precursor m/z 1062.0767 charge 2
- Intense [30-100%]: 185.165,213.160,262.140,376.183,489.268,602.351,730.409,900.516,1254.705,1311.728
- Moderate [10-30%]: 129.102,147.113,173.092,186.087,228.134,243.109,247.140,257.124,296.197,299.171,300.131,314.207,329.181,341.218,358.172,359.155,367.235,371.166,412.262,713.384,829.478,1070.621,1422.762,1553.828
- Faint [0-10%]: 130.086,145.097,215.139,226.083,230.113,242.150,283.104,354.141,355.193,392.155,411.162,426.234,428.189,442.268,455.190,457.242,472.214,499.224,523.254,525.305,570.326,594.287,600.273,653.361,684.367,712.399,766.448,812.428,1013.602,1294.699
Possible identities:
#1 VITAGQNQGPSGIAVQLINDK [99%]
PTMs: none; Formula: C91H155N27O31; Calculated monoisotopic mass: 2122.1382 Da; Matched intensity: 89%; Backbone bonds with an ion: 17 of 20; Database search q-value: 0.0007; Precursor neutral mass: 2122.139 Da
Explained peaks: 129.102 [y1-H2O]; 130.086 [y1-NH3]; 145.097 [internal-TA-CO]; 147.113 [y1]; 173.092 [internal-TA]; 185.165 [a2]; 186.087 [internal-GQ]; 213.160 [b2]; 215.139 [internal-IT]; 228.134 [internal-VQ]; 230.113 [internal-TAG]; 242.150 [internal-QL]; 243.109 [internal-QN]; 257.124 [internal-AGQ]; 262.140 [y2]; 296.197 [b3-H2O]; 299.171 [internal-AVQ]; 300.131 [internal-GQN]; 314.207 [b3]; 329.181 [internal-SGIA]; 341.218 [internal-VQL]; 355.193 [internal-PSGI]; 358.172 [y3-H2O]; 359.155 [y3-NH3]; 367.235 [b4-H2O]; 371.166 [internal-QNQ]; 376.183 [y3]; 412.262 [internal-IAVQ]; 426.234 [internal-PSGIA]; 428.189 [internal-GQNQ]; 442.268 [b5]; 489.268 [y4]; 525.305 [internal-PSGIAV]; 570.326 [b6]; 602.351 [y5]; 684.367 [b7]; 712.399 [y6-H2O]; 713.384 [y6-NH3]; 730.409 [y6]; 812.428 [b8]; 829.478 [y7]; 900.516 [y8]; 1013.602 [y9]; 1070.621 [y10]; 1254.705 [y12]; 1311.728 [y13]; 1422.762 [y14-NH3]; 1553.828 [y15]

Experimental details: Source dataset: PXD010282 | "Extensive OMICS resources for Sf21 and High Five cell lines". Species in the dataset: Spodoptera frugiperda and Trichoplusia ni. Recorded for this sample: strain: Sf21; material: cells; extract: tryptic peptides, high pH reversed-phase prefractionated; method: MaxQuant Andromeda peak list, HCD FTMS. Proteolytic enzyme: trypsin. The software merged each recognised isotope cluster into one peak at charge 1.